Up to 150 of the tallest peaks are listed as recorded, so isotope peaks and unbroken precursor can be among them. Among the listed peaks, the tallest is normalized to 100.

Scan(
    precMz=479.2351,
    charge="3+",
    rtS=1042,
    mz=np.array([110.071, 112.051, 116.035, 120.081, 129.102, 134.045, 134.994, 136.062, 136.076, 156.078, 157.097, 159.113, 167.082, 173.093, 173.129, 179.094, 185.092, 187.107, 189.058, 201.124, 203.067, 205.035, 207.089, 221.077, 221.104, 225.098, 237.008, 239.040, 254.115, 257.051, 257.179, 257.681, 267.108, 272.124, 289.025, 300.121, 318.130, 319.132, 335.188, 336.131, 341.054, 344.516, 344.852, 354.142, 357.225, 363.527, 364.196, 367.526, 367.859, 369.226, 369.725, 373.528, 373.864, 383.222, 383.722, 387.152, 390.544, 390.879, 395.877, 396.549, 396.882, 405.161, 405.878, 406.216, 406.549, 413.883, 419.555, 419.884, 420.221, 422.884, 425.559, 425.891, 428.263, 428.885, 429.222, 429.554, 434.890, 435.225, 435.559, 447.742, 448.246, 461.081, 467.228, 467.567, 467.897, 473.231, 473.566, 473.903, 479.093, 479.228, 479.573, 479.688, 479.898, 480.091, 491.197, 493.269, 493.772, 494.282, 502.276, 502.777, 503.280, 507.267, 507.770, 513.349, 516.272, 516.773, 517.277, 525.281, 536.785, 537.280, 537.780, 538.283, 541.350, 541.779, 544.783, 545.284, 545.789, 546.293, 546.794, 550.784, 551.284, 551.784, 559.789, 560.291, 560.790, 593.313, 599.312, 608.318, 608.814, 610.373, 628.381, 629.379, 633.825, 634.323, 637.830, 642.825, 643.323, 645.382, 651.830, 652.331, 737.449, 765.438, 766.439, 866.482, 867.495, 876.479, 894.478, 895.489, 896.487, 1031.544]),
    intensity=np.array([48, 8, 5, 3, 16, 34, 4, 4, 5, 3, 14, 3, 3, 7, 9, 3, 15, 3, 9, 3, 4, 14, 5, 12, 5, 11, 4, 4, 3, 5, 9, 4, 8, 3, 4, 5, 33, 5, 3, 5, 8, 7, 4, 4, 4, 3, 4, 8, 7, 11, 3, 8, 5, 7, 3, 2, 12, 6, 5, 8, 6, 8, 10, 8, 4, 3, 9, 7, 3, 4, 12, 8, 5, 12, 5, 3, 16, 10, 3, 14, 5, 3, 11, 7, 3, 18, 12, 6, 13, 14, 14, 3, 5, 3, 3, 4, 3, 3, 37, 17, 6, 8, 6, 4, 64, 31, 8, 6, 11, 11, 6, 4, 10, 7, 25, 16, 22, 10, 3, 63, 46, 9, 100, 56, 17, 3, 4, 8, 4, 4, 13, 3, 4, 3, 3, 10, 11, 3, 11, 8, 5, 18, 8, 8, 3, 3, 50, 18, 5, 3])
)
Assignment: SLRAISHEHSPSD
ID confidence: firm, 99%
Also possible: none
Mods: none
Theoretical neutral mass: 1434.6852 Da
Bonds covered: 11 of 12
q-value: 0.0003
Taxon: Homo sapiens
Peak identities:
- imm H, 110.071
- y1-H2O, 116.035
- y1, 134.045
- SP-CO internal, 157.097
- SP-H2O internal, 167.082
- a2, 173.129
- SP internal, 185.092
- b2, 201.124
- y2-H2O, 203.067
- SH-H2O internal, 207.089
- y2, 221.077
- SH internal, 225.098
- SPS-H2O internal, 254.115
- HE internal, 267.108
- SPS internal, 272.124
- y3-H2O, 300.121
- y3, 318.130
- y3 M+1, 319.132
- y6++, 336.131
- SHE internal, 354.142
- b3, 357.225
- b7++, 383.222
- b7++ M+1, 383.722
- y4-H2O, 387.152
- y4, 405.161
- b4, 428.263
- b8++, 447.742
- b8++ M+1, 448.246
- ISHE internal, 467.228
- precursor-H2O+++, 473.231
- precursor-H2O+++ M+1, 473.566
- precursor-H2O+++ M+2, 473.903
- SHEH internal, 491.197
- b9-H2O++, 507.267
- b9-H2O++ M+1, 507.770
- a5, 513.349
- b9++, 516.272
- b9++ M+1, 516.773
- b9++ M+2, 517.277
- b5, 541.350
- b10-H2O++, 550.784
- b10-H2O++ M+1, 551.284
- b10-H2O++ M+2, 551.784
- b10++, 559.789
- b10++ M+1, 560.291
- b10++ M+2, 560.790
- b11-H2O++, 599.312
- b11++, 608.318
- b11++ M+1, 608.814
- b6-H2O, 610.373
- b6, 628.381
- b6 M+1, 629.379
- b12-H2O++, 642.825
- b12-NH3++, 643.323
- b12++, 651.830
- b12++ M+1, 652.331
- b7, 765.438
- b7 M+1, 766.439
- a8, 866.482
- b8-H2O, 876.479
- b8, 894.478
- b9, 1031.544

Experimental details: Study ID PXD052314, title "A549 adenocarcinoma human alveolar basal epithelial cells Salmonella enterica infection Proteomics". Species listed for the study: Escherichia coli and Homo sapiens. Sample details: strain: A549; material: cells. Protease treatment was omitted before the peptides were measured. Instrument: Orbitrap Exploris 480; fragmentation: HCD.